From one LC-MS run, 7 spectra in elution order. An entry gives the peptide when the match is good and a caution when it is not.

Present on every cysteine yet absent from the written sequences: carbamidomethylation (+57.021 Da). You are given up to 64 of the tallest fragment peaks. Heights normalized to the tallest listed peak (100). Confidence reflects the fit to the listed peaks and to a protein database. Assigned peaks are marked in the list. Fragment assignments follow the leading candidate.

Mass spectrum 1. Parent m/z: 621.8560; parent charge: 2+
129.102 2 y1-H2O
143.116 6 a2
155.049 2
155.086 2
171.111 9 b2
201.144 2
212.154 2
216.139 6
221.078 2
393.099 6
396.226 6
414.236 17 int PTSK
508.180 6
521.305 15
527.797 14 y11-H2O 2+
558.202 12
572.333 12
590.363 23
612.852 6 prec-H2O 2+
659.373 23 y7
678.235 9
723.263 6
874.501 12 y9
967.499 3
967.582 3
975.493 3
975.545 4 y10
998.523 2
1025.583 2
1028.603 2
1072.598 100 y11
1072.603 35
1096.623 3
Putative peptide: VAPTSKPAVSSAK
ID confidence: 90%
Competing matches: none
Precursor error: -0.4 ppm

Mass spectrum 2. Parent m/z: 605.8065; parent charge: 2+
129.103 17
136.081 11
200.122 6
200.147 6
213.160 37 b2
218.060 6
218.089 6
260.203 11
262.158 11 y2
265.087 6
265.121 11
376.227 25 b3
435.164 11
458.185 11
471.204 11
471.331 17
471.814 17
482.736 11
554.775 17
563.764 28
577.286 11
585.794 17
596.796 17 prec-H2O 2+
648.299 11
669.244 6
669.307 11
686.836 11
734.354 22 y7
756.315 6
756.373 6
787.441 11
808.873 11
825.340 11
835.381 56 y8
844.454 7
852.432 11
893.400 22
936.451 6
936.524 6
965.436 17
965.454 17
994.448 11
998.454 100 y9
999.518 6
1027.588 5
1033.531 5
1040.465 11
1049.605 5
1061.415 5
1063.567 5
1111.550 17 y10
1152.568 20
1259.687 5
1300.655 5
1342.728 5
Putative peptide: VLYTSNVGDSR
ID confidence: 90%
Competing matches: none
Precursor error: -0.4 ppm

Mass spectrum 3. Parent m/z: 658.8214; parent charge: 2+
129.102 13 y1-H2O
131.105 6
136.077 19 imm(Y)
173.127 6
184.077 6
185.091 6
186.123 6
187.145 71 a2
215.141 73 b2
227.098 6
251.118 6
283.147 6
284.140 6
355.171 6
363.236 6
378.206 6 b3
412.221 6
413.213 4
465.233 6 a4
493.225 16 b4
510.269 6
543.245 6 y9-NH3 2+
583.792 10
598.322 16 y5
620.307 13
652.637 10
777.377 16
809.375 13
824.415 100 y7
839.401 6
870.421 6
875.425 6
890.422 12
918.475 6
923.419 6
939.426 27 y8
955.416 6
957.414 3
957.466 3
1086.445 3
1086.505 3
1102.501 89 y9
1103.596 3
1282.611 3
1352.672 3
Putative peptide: TIYDPEPEQPK
ID confidence: 90%
Competing matches: none
Precursor error: -1.0 ppm

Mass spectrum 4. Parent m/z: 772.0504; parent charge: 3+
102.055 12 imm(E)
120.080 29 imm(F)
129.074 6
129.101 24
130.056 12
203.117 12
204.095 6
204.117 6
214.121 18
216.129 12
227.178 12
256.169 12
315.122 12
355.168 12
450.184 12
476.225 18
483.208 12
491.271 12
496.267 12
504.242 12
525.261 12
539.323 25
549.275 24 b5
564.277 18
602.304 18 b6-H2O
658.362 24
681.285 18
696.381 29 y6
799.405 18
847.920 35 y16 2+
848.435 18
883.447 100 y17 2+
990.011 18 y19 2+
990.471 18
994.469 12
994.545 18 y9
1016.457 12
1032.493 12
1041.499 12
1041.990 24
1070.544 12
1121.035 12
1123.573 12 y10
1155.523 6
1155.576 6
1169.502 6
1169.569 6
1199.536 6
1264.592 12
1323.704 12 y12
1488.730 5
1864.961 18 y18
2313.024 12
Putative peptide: TSFNVAGEQGSLEAQVGEHVVR
ID confidence: 90%
Competing matches: none
Precursor error: -2.4 ppm

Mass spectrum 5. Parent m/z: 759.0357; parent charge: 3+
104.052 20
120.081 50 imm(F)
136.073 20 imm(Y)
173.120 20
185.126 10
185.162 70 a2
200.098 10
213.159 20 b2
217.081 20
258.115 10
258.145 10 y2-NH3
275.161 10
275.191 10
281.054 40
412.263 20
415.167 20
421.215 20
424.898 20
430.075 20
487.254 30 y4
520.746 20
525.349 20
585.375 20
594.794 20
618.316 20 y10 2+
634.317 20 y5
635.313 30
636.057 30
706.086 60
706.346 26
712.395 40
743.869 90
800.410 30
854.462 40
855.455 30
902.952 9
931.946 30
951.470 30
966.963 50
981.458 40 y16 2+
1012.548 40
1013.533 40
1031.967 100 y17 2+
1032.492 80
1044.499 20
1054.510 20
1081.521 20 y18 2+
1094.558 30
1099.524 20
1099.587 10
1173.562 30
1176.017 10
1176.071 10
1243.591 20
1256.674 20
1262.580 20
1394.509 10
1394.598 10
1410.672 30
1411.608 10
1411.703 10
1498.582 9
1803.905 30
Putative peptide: IVTDFDFTTYHLSTFPDQK
ID confidence: 90%
Competing matches: none
Precursor error: +0.4 ppm

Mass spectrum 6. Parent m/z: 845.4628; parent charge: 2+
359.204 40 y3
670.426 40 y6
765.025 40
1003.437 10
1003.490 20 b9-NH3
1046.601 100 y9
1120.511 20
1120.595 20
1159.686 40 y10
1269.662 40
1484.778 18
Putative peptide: NLDTSLYNVVLVSPR
ID confidence: 45%
Competing matches: NLDTSLYNVVIVSPR (45%)
Mass alone cannot separate the I and L versions.

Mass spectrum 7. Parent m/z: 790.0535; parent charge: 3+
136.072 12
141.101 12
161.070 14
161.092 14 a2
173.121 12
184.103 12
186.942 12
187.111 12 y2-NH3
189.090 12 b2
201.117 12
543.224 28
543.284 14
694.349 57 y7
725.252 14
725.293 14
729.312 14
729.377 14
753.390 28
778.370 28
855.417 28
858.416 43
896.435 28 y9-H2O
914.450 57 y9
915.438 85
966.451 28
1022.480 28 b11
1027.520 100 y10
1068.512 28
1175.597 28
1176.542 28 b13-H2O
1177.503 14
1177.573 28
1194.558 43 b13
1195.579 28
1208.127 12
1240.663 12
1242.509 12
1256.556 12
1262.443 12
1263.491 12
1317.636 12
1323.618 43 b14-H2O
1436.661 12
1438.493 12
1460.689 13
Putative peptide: TSGDSIFTGVGATFIGYSFQGAGK
ID confidence: 90%
Competing matches: none
Precursor error: +0.2 ppm

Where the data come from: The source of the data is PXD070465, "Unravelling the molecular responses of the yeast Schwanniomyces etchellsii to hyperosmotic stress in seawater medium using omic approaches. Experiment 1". The sample: organism: Schwanniomyces etchellsii; strain: CECT 11406; material: yeast cells. Peptides were generated by digestion with trypsin. Measurements were performed with TripleTOF 6600+ as the instrument.